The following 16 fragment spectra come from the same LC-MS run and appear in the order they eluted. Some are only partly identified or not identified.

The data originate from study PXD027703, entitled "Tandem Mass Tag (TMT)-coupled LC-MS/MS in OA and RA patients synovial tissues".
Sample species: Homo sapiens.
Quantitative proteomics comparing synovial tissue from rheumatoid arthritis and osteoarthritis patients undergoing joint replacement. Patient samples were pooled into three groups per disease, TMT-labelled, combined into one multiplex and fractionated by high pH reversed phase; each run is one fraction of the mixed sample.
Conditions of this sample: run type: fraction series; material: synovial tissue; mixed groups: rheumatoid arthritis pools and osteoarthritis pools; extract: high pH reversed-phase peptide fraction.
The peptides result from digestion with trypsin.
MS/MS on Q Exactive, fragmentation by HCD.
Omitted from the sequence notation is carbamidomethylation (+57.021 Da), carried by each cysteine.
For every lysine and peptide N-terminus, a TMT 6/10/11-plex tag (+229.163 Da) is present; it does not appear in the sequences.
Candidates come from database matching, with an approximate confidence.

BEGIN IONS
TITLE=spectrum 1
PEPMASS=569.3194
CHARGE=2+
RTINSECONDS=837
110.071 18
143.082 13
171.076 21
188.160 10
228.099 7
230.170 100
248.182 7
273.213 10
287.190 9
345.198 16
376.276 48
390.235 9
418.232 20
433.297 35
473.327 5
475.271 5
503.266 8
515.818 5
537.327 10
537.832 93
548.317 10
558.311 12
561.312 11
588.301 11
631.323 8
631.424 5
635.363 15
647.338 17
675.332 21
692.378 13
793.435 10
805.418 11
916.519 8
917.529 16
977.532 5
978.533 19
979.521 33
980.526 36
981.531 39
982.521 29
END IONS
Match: DSAGAMK
Posterior probability: 90%
Modifications: only the fixed ones | Molecular formula: C42[13C]8H86N10[15N]2O15S | Error: -2.0 ppm | Explained intensity: 27% | Stretches of unproven order: S2-A3, G4-A5
Peak assignments: cleaved tag at 230.170, b1 at 345.198, y1 at 376.276, a3 at 475.271, b3 at 503.266, b5 at 631.323, y4 at 635.363, y6 at 793.435

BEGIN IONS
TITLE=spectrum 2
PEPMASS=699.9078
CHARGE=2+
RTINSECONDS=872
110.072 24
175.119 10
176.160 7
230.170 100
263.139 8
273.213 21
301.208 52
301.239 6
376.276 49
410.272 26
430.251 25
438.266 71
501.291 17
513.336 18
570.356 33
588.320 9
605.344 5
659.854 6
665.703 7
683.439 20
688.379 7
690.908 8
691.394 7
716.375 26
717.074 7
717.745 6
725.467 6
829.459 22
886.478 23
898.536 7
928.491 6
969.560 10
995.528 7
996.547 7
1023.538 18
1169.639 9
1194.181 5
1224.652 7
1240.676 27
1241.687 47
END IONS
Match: AEASQLGHK
Posterior probability: 99%
Modifications: only the fixed ones | Molecular formula: C55[13C]8H105N15[15N]2O18 | Error: -1.6 ppm | Explained intensity: 64% | Stretches of unproven order: none
Peak assignments: imm H at 110.072, cleaved tag at 230.170, a1 at 273.213, b1 at 301.208, y1 at 376.276, b2 at 430.251, b3 at 501.291, y2 at 513.336, y3 at 570.356, b4 at 588.320, y4 at 683.439, a5 at 688.379, precursor-H2O++ at 690.908, precursor-NH3++ at 691.394, b5 at 716.375, b6 at 829.459, b7 at 886.478, y6 at 898.536, y7 at 969.560, b8 at 1023.538

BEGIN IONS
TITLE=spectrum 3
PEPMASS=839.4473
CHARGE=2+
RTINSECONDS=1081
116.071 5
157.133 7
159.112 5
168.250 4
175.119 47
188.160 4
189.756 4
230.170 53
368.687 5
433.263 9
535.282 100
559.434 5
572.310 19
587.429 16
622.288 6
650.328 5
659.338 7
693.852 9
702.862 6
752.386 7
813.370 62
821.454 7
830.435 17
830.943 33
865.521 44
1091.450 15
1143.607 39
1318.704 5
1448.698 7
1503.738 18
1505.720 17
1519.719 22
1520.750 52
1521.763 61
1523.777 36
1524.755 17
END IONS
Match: KYDYDSSSVR
Posterior probability: 99%
Modifications: only the fixed ones | Molecular formula: C68[13C]8H118N16[15N]2O24 | Error: +1.5 ppm | Explained intensity: 63% | Stretches of unproven order: Y2-D3, Y4-D5
Peak assignments: y1 at 175.119, cleaved tag at 230.170, y5 at 535.282, a1 at 559.434, b5++ at 572.310, b1 at 587.429, b7-H2O++ at 650.328, b7++ at 659.338, b8-H2O++ at 693.852, b8++ at 702.862, b9++ at 752.386, y7 at 813.370, precursor-H2O++ at 830.435, precursor-NH3++ at 830.943, b3 at 865.521, y9 at 1091.450, b5 at 1143.607

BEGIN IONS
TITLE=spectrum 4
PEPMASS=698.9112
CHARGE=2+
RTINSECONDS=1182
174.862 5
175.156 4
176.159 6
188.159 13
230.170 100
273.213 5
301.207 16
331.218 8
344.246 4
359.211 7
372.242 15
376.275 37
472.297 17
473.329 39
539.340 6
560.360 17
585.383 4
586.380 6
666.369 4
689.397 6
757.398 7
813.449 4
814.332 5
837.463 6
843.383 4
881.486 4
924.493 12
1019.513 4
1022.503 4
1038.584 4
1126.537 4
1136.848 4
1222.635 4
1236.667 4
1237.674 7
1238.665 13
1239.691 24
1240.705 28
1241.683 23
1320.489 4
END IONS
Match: ELIDHSPK
Posterior probability: 99%
Modifications: only the fixed ones | Molecular formula: C57[13C]8H107N13[15N]2O18 | Error: -3.5 ppm | Explained intensity: 51% | Stretches of unproven order: D4-H5
Peak assignments: cleaved tag at 230.170, a1 at 331.218, b1 at 359.211, y1 at 376.275, b2 at 472.297, y2 at 473.329, y3 at 560.360, b3 at 585.383, b5 at 837.463, b6 at 924.493

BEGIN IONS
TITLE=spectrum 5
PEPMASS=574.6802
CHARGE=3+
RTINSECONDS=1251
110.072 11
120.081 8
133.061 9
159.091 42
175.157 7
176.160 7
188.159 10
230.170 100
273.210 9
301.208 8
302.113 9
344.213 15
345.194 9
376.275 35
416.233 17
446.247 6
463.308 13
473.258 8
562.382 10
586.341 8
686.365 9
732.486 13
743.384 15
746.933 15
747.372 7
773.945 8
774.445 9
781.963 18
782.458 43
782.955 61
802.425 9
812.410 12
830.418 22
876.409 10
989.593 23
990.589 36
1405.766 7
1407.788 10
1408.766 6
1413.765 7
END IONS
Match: SETAEELKK
Posterior probability: 90%
Modifications: only the fixed ones | Molecular formula: C67[13C]12H135N14[15N]3O24 | Error: +0.5 ppm | Explained intensity: 23% | Stretches of unproven order: S1-E2, T3-E5, L7-K8
Peak assignments: cleaved tag at 230.170, y1 at 376.275, b2 at 446.247, b5 at 747.372, b6 at 876.409

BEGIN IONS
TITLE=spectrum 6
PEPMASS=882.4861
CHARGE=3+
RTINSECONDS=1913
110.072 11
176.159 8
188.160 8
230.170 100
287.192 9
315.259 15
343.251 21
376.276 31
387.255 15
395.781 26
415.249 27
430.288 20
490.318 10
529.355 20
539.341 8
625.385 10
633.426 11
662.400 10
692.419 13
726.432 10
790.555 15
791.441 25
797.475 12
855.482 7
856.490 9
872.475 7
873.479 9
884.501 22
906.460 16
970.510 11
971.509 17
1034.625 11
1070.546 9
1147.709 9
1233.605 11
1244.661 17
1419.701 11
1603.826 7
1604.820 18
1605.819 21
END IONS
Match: GQPLTASPDCEIIEDGKK
Posterior probability: 99%
Modifications: only the fixed ones | Molecular formula: C106[13C]12H196N25[15N]3O37S | Error: +0.5 ppm | Explained intensity: 47% | Stretches of unproven order: P3-L4, P8-I12, E14-D15, G16-K17
Peak assignments: cleaved tag at 230.170, b1 at 287.192, y1 at 376.276, a2 at 387.255, y3++ at 395.781, b2 at 415.249, b4 at 625.385, b5 at 726.432, y3 at 790.555, b6 at 797.475, y11-H2O++ at 872.475, b7 at 884.501, y5 at 1034.625, y6 at 1147.709

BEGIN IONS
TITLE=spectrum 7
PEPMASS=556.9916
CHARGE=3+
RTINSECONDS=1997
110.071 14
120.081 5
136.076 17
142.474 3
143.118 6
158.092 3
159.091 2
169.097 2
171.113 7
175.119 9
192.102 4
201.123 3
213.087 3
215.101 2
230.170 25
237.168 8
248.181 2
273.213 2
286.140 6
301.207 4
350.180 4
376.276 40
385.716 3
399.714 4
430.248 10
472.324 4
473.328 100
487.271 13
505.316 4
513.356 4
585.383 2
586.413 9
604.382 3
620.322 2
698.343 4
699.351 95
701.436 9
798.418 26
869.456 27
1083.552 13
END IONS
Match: AEGPDVAVDLPK
Posterior probability: 99%
Modifications: only the fixed ones | Molecular formula: C69[13C]8H127N15[15N]2O23 | Error: +1.8 ppm | Explained intensity: 80% | Stretches of unproven order: P4-D5
Peak assignments: int. VA-CO at 143.118, int. VA at 171.113, int. PD at 213.087, int. DV at 215.101, cleaved tag at 230.170, y2++ at 237.168, a1 at 273.213, int. DVA at 286.140, b1 at 301.207, y1 at 376.276, b2 at 430.248, y2 at 473.328, b3 at 487.271, y3 at 586.413, b5 at 699.351, y4 at 701.436, b6 at 798.418, b7 at 869.456, b9 at 1083.552

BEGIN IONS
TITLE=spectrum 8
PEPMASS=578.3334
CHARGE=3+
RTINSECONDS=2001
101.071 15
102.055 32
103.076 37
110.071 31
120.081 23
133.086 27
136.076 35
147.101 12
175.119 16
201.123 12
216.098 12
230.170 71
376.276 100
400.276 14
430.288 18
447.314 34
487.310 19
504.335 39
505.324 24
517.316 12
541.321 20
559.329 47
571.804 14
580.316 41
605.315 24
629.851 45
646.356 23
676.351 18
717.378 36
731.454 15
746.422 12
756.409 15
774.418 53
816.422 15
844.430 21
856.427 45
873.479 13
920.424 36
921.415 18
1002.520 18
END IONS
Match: SLESQVENLQK
Posterior probability: 99%
Modifications: only the fixed ones | Molecular formula: C69[13C]8H131N17[15N]2O25 | Error: +0.6 ppm | Explained intensity: 46% | Stretches of unproven order: S1-L2, N8-L9
Peak assignments: imm Q at 101.071, imm E at 102.055, cleaved tag at 230.170, y1 at 376.276, b2 at 430.288, y2-NH3 at 487.310, y2 at 504.335, b3-H2O at 541.321, b3 at 559.329, b4 at 646.356, y4 at 731.454, a5 at 746.422, b5-H2O at 756.409, b5 at 774.418, b6 at 873.479, b7 at 1002.520

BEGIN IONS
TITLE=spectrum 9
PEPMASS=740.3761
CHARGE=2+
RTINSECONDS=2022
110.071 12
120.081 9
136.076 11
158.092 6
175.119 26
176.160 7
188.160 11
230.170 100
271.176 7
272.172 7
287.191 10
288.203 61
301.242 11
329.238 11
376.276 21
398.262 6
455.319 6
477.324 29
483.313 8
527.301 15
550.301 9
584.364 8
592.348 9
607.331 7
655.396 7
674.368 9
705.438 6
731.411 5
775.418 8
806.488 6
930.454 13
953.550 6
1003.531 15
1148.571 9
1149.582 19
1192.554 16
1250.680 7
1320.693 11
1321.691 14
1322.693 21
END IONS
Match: GPVTACDFDLR
Posterior probability: 99%
Modifications: only the fixed ones | Molecular formula: C61[13C]4H103N16[15N]O20S | Error: -1.0 ppm | Explained intensity: 49% | Stretches of unproven order: P2-V3, C6-D7, F8-D9
Peak assignments: imm F at 120.081, y1-NH3 at 158.092, y1 at 175.119, cleaved tag at 230.170, y2-NH3 at 271.176, b1 at 287.191, y2 at 288.203, a3 at 455.319, b3 at 483.313, y4 at 550.301, b4 at 584.364, b5 at 655.396, b7 at 930.454, b9 at 1192.554

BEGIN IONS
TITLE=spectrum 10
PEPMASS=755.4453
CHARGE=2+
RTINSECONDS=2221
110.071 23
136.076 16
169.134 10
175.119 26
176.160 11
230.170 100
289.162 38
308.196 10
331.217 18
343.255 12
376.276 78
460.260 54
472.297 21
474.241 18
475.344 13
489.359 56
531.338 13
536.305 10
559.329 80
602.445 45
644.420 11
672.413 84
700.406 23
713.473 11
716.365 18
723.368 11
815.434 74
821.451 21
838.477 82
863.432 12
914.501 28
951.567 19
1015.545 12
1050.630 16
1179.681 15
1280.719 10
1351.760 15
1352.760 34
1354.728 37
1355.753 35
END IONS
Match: TEVIPPLIENR
Posterior probability: 99%
Modifications: only the fixed ones | Molecular formula: C65[13C]4H117N16[15N]O20 | Error: -0.3 ppm | Explained intensity: 48% | Stretches of unproven order: P5-E9
Peak assignments: y1 at 175.119, cleaved tag at 230.170, y2 at 289.162, int. IPP at 308.196, b1 at 331.217, b2 at 460.260, a3 at 531.338, b3 at 559.329, a4 at 644.420, b4 at 672.413, y7-NH3 at 821.451, y7 at 838.477, y8 at 951.567, y9 at 1050.630, y10 at 1179.681

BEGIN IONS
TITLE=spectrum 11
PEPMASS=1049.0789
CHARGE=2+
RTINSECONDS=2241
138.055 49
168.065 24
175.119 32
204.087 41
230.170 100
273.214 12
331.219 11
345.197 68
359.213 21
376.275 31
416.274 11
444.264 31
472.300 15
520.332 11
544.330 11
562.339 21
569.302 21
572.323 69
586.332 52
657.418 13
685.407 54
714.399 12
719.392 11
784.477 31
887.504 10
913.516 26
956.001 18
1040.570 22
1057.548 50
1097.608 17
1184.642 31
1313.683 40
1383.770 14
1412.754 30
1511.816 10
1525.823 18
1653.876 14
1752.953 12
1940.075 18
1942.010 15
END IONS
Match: NEIVVTDFHNHSVK
Posterior probability: 90%
Modifications: only the fixed ones | Molecular formula: C88[13C]8H151N23[15N]2O27 | Error: +0.6 ppm | Explained intensity: 35% | Stretches of unproven order: N1-I3, T6-D7, F8-V13
Peak assignments: cleaved tag at 230.170, y1 at 376.275, b3 at 586.332, b4 at 685.407, b5 at 784.477, precursor-NH3++ at 1040.570, y7 at 1097.608, y9 at 1313.683, y10 at 1412.754, y11 at 1511.816

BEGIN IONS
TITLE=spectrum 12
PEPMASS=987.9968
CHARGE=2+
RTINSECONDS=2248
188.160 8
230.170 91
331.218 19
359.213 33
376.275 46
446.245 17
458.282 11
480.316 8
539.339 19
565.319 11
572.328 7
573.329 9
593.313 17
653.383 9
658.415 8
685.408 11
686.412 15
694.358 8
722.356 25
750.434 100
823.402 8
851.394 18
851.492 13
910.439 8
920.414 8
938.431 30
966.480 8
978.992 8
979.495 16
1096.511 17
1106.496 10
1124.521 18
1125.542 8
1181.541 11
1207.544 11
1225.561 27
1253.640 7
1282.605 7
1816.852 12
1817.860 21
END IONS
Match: ESFEESWTPNYK
Posterior probability: 99%
Modifications: only the fixed ones | Molecular formula: C85[13C]8H133N17[15N]2O28 | Error: +0.7 ppm | Explained intensity: 74% | Stretches of unproven order: W7-T8
Peak assignments: cleaved tag at 230.170, a1 at 331.218, b1 at 359.213, y1 at 376.275, b2 at 446.245, y2 at 539.339, a3 at 565.319, b3 at 593.313, y3 at 653.383, a4 at 694.358, b4 at 722.356, y4 at 750.434, a5 at 823.402, b5 at 851.394, a6 at 910.439, b6-H2O at 920.414, b6 at 938.431, precursor-H2O++ at 978.992, precursor-H2O++ M+1 at 979.495, b7-H2O at 1106.496, b8-H2O at 1207.544, b8 at 1225.561, y8 at 1253.640

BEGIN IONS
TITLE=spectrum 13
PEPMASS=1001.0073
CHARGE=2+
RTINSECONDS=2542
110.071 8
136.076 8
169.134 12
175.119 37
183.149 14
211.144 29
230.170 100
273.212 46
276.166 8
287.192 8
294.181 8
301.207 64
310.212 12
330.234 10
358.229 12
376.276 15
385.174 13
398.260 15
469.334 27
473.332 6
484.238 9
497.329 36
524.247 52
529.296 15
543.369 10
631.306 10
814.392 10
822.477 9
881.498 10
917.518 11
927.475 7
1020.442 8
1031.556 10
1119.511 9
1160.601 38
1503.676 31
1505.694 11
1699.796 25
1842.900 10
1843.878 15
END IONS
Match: APVPTGEVYFADSFDR selected as M+1
Posterior probability: 85%
Other candidates: anything else 15%
Modifications: only the fixed ones | Molecular formula: C89[13C]4H135N20[15N]O28 | Explained intensity: 63% | Stretches of unproven order: P4-E7, Y9-D12, S13-D15
Peak assignments: imm Y at 136.076, y1 at 175.119, cleaved tag at 230.170, a1 at 273.212, int. PVP at 294.181, b1 at 301.207, int. PTGE at 385.174, b2 at 398.260, a3 at 469.334, int. PTGEV at 484.238, b3 at 497.329, y4 at 524.247, b7 at 881.498, y8 at 1020.442, y9 at 1119.511, y13 at 1503.676, y15 at 1699.796

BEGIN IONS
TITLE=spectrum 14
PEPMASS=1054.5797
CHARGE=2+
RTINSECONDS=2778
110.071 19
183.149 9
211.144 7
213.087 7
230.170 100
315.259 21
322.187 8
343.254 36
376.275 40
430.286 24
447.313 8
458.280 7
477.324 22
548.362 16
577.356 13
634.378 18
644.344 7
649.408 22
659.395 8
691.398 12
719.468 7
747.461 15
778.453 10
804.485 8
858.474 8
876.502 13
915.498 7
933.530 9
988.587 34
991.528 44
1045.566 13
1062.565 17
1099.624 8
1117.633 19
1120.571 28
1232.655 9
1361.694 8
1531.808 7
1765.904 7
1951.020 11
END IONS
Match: LSFGLEDEPLETATK
Posterior probability: 99%
Modifications: only the fixed ones | Molecular formula: C89[13C]8H156N18[15N]2O31 | Error: -0.3 ppm | Explained intensity: 80% | Stretches of unproven order: P9-L10
Peak assignments: int. PL-CO at 183.149, int. PL at 211.144, cleaved tag at 230.170, a1 at 315.259, b1 at 343.254, y1 at 376.275, b2 at 430.286, y2 at 477.324, y3 at 548.362, b3 at 577.356, b4 at 634.378, y4 at 649.408, a5 at 719.468, b5 at 747.461, y5 at 778.453, b6 at 876.502, y7 at 988.587, b7 at 991.528, precursor-H2O++ at 1045.566, y8-H2O at 1099.624, y8 at 1117.633, b8 at 1120.571, y9 at 1232.655, y10 at 1361.694, y12 at 1531.808, y14 at 1765.904

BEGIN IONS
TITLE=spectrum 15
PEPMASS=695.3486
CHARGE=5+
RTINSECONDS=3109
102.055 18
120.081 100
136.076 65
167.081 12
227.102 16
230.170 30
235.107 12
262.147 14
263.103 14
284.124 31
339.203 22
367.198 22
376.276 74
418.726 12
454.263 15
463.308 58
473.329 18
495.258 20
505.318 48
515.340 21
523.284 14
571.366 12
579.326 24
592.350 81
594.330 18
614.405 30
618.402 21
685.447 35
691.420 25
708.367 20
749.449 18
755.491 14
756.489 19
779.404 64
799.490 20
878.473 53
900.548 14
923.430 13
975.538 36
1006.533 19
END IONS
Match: VSVVANTP(+15.99)SGPVEAFDFDEYQPEMLEK
Posterior probability: 70%
Other candidates: VSVVANTPSGP(+15.99)VEAFDFDEYQPEMLEK 15%; VSVVANTPSGPVEAFDFDEYQPEM(+15.99)LEK 5%
Same sequence; the site is what is uncertain.
Peak assignments under the best match: imm E at 102.055, imm F at 120.081, imm Y at 136.076, int. PE at 227.102, cleaved tag at 230.170, int. FD-CO at 235.107, int. FD at 263.103, y1 at 376.276, y2 at 505.318, b3 at 515.340, b4 at 614.405, y3 at 618.402, b5 at 685.447, y4 at 749.449, b6 at 799.490, y5 at 878.473, b7 at 900.548, y6 at 975.538

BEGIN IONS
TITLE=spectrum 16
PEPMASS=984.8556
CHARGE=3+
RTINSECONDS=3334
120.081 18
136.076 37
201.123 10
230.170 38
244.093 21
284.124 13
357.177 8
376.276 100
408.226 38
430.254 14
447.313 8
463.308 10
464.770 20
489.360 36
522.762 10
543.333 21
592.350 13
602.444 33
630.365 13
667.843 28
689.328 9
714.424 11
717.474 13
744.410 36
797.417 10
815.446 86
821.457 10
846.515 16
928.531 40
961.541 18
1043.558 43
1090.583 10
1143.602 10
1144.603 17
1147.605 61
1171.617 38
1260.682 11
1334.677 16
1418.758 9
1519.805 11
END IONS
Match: AEISNAIDQYVTGTIGEDEDLIK
Posterior probability: 99%
Modifications: only the fixed ones | Molecular formula: C123[13C]8H212N28[15N]2O46 | Error: +2.3 ppm | Explained intensity: 77% | Stretches of unproven order: A1-E2, G13-T14
Peak assignments: imm Y at 136.076, int. IS at 201.123, cleaved tag at 230.170, int. DQ at 244.093, int. IDQ at 357.177, y1 at 376.276, b2 at 430.254, y2 at 489.360, b3 at 543.333, y3 at 602.444, b4 at 630.365, y4 at 717.474, b5 at 744.410, b6 at 815.446, y5 at 846.515, b7 at 928.531, y6 at 961.541, b8 at 1043.558, y7 at 1090.583, y8 at 1147.605, b9 at 1171.617, y9 at 1260.682, b10 at 1334.677, y11 at 1418.758, y12 at 1519.805